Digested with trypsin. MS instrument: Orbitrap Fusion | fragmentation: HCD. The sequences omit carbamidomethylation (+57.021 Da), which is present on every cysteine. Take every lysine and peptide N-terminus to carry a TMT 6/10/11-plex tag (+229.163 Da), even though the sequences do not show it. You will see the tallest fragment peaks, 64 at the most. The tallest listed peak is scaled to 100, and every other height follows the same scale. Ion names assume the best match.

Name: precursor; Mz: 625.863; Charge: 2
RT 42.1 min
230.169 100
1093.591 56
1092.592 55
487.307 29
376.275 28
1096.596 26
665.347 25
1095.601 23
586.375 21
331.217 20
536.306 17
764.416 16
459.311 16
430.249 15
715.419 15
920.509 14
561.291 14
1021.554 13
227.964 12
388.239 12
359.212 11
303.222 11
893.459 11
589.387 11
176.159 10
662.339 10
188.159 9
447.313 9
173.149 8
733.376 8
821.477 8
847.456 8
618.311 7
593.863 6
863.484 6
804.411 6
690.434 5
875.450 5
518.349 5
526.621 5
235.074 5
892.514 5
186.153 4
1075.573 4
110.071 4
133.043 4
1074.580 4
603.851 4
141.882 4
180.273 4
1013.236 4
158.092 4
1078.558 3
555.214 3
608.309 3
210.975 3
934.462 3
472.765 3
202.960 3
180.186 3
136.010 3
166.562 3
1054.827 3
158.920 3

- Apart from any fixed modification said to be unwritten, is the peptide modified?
  No.

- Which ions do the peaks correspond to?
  {"376.275": "y1", "447.313": "y2", "518.349": "y3", "589.387": "y4", "690.434": "y5", "821.477": "y6", "892.514": "y7", "359.212": "b1", "430.249": "b2", "561.291": "b3", "662.339": "b4", "733.376": "b5", "804.411": "b6", "875.450": "b7", "331.217": "a1", "847.456": "a7", "230.169": "cleaved tag"}

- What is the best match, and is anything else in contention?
  EAMTAAAK [near certain, 99%]